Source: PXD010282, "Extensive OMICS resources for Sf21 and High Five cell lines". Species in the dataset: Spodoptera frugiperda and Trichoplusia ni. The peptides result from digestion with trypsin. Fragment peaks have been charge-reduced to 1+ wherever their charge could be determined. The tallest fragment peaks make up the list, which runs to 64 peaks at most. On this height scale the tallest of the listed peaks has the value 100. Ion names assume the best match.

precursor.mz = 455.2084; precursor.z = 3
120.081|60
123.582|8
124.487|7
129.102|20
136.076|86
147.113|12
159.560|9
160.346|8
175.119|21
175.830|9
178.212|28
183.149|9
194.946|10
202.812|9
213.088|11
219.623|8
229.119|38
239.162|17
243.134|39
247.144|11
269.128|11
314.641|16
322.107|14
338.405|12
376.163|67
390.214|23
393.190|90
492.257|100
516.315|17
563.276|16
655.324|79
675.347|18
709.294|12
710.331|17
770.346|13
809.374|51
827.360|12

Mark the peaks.
mz,ion
120.08,imm(F)
136.08,imm(Y)
175.12,y1
269.13,b4++
376.16,y2-NH3
390.21,b3
393.19,y2
492.26,y3
655.32,y4
709.29,b6
770.35,y5

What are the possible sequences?
KFNM[+15.9949]GDYVW[+31.9898]R
Assignment confidence: good, 90%

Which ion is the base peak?
m/z 492.257 is y3: the last 3 residues (VWR), charge 1+.

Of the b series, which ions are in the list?
b3, b4 and b6.

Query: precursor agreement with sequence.
From the calculated m/z, 455.2082, an error of +0.5 ppm follows.